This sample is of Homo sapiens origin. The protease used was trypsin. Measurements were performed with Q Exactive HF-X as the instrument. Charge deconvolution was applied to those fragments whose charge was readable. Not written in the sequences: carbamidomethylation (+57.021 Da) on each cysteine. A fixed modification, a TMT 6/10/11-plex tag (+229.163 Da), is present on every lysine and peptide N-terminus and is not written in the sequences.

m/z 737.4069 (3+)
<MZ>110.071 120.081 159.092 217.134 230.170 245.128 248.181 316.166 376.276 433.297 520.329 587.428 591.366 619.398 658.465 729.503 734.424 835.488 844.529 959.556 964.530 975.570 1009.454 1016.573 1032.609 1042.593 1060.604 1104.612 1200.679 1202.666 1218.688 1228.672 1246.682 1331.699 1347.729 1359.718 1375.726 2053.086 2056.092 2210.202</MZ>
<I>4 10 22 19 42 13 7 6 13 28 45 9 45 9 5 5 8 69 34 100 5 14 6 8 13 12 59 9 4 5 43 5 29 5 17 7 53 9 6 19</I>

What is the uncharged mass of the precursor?
(m/z − 1.00728) × 3 = 2209.199 Da.

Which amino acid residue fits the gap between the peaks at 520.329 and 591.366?
Observed difference: 71.037. Matching residue: alanine (A). Residue mass: 71.037.

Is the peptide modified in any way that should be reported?
No, nothing to report.

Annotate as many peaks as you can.
y1 +K: 376.276
y2 +G: 433.297
y3 +S: 520.329
y4 +A: 591.366
y6 +PF: 835.488
y7 +E: 964.530
b1 +K: 587.428
b2 +A: 658.465
b3 +A: 729.503
b4 +D: 844.529
b5 +D: 959.556
b6 +T: 1060.604
b7 +W: 1246.682
b8 +E: 1375.726
b6-H2O: 1042.593
b7-H2O: 1228.672
a6: 1032.609
a7: 1218.688
a8: 1347.729
prec: 2210.202
PF-CO internal: 217.134
PF internal: 245.128
PFA internal: 316.166
imm(F): 120.081
imm(W): 159.092
cleaved tag: 230.170

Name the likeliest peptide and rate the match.
* KAADDTWEPFASGK (confident)

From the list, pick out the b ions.
b1, b2, b3, b4, b5, b6, b7 and b8.

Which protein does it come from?
Transthyretin (TTR, P02766), residues 55 to 68.